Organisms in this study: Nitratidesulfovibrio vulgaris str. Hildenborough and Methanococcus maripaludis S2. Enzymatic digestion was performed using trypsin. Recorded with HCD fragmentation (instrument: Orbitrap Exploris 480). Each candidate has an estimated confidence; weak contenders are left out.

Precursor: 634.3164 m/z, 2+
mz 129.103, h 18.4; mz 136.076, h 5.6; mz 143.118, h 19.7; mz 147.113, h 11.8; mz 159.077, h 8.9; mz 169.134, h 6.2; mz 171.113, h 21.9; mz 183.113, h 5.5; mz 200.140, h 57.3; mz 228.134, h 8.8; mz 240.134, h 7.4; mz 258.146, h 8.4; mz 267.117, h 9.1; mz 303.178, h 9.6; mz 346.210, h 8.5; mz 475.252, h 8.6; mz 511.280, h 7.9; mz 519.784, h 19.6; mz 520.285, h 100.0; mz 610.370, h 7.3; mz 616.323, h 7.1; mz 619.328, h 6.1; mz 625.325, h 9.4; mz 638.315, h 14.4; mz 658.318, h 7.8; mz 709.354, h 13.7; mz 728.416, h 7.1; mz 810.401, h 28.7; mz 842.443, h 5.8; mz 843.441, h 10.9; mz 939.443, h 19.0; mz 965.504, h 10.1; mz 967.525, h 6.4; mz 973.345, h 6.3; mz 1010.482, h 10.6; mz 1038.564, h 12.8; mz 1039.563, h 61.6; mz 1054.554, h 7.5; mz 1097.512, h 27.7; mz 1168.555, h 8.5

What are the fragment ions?
147.113  y1 +K
346.210  y3 +AQ
475.252  y4 +E
638.315  y5 +Y
709.354  y6 +A
810.401  y7 +T
939.443  y8 +E
1010.482  y9 +A
1097.512  y10 +S
1168.555  y11 +A
171.113  b2 +VA
258.146  b3 +S
129.103  y1-H2O
240.134  b3-H2O
143.118  a2
136.076  Imm-Y

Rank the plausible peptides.
VASAETAYEAQK
Conf.: 99%

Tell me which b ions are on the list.
b2 and b3.

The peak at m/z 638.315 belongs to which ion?
Assignment for m/z 638.315: y5, i.e. the last 5 residues (YEAQK), charge 1+.